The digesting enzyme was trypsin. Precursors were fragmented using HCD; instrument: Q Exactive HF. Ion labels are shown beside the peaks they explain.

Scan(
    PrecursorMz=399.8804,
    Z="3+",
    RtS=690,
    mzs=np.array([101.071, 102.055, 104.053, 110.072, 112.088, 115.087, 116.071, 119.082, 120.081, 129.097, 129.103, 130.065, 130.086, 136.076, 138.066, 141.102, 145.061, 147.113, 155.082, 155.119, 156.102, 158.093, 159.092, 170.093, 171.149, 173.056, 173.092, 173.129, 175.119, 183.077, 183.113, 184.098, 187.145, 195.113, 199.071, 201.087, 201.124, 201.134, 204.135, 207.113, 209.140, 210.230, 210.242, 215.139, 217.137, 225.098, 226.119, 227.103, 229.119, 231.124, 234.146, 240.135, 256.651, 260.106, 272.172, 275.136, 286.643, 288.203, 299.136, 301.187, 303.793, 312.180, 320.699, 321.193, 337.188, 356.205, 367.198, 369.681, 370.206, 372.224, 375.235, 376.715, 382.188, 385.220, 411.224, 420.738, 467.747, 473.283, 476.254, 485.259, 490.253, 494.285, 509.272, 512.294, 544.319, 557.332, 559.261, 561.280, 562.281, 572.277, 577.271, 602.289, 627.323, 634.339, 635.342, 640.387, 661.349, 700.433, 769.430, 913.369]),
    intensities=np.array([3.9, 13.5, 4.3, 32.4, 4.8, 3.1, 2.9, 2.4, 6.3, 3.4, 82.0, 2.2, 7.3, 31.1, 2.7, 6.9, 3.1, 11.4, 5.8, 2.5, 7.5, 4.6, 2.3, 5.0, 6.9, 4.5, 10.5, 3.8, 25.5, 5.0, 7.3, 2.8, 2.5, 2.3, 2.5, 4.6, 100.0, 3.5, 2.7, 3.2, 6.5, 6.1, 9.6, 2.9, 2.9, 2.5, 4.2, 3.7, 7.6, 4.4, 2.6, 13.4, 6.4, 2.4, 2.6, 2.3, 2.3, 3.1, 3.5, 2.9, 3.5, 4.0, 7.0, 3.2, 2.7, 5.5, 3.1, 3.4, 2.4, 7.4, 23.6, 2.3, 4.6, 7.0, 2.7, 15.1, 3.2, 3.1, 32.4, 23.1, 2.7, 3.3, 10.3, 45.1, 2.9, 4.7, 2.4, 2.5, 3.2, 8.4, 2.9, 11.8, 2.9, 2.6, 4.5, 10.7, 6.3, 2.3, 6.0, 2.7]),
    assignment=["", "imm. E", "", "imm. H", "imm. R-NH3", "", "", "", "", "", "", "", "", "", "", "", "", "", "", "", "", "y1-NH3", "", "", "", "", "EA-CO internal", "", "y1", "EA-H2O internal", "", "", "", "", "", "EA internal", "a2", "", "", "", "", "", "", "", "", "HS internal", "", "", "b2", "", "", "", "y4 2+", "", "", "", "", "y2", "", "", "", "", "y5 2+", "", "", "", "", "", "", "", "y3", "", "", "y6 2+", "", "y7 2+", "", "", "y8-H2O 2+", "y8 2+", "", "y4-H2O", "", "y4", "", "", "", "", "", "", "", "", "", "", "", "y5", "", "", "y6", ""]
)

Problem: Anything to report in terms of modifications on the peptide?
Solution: No.

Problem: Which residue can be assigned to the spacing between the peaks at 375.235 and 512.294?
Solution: The gap comes to 137.059. The residue that fits is histidine (H), residue mass 137.059.

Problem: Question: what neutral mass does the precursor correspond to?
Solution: Using (m/z − 1.00728) × 3, the mass is 1196.619 Da.

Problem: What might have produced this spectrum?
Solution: DIEAEKHSIR
How sure: 99%

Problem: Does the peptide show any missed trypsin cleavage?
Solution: n = 1; after K6.

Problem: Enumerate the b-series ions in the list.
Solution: b2.

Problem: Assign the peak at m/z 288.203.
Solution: The signal at m/z 288.203 is annotated y2: the last 2 residues (IR), charge 1+.

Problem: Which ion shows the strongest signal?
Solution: The signal at m/z 201.124 is annotated a2: the first 2 residues (DI), charge 1+, minus CO.